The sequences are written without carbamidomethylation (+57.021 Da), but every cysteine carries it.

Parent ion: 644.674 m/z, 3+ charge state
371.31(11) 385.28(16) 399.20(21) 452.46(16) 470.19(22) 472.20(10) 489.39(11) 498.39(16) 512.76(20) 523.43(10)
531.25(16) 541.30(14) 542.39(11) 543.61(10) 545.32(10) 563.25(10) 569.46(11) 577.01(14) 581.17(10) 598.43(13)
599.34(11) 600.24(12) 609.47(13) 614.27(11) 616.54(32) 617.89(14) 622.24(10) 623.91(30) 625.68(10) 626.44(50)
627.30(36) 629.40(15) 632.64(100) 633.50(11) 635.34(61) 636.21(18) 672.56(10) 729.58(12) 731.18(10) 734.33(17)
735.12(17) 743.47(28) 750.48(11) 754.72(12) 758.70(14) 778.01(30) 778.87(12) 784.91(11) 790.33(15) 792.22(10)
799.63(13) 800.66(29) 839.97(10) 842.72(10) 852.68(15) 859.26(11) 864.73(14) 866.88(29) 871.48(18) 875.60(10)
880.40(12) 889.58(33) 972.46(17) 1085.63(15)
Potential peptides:
1. K(+8.01)GFEVLDGTSFNEFVVK(+8.01) 0.99
Molecular formula: C77[13C]12H134N16[15N]4O27; Theoretical neutral mass: 1931.0011 Da; Explained intensity: 15%; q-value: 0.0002; Order taken from the database: K1-E4, L6-D7, G8-T9, S10-F11, E13-F14
Annotation: b7(2+) at 399.20, b4 at 470.19, y8(2+) at 489.39, b5 at 569.46, y5 at 629.40, y6 at 743.47, b14(2+) at 790.33, b15(2+) at 839.97, b16(2+) at 889.58

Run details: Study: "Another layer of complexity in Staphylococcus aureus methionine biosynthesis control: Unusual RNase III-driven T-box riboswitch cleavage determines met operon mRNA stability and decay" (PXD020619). The biological source of the sample is Staphylococcus aureus subsp. aureus str. Newman. enzyme=trypsin. The peptide ions were fragmented by CID. Low-resolution MS/MS; allow 0.5 m/z on fragment masses.